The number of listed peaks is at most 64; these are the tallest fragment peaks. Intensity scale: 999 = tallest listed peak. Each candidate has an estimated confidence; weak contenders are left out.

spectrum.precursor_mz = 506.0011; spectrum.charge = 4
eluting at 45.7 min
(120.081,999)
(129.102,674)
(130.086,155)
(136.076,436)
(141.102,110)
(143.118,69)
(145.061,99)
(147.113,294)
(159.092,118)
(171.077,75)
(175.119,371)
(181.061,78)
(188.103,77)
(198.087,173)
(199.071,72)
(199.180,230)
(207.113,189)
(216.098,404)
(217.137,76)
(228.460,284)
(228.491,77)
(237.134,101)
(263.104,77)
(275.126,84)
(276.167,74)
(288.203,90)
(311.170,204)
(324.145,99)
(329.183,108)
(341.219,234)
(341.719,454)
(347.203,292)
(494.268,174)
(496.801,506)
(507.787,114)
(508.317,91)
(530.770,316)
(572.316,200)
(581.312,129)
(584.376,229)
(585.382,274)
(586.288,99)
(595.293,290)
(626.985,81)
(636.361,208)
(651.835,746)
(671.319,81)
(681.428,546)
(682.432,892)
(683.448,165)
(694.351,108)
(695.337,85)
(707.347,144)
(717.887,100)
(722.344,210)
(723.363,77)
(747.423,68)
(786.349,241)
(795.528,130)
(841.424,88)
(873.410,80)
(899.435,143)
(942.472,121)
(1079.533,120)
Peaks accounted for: 147.11 y1; 1079.53 y10; 942.47 b8; 129.10 y1-H2O; 130.09 y1-NH3; 159.09 imm. W
Match: KWTNLSDPM[Oxidation]PVGQM[Oxidation]GTVK
Assignment confidence: 0.60

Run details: Taxon: Homo sapiens. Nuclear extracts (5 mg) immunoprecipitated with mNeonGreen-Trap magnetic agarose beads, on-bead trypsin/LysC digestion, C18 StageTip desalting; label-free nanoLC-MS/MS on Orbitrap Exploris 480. Conditions of this sample: strain: HEK-293T; material: nuclear extract; extract: mNeonGreen-Trap immunoprecipitation. Protein cleavage by trypsin. Precursors were fragmented using HCD; instrument: Orbitrap Exploris 480.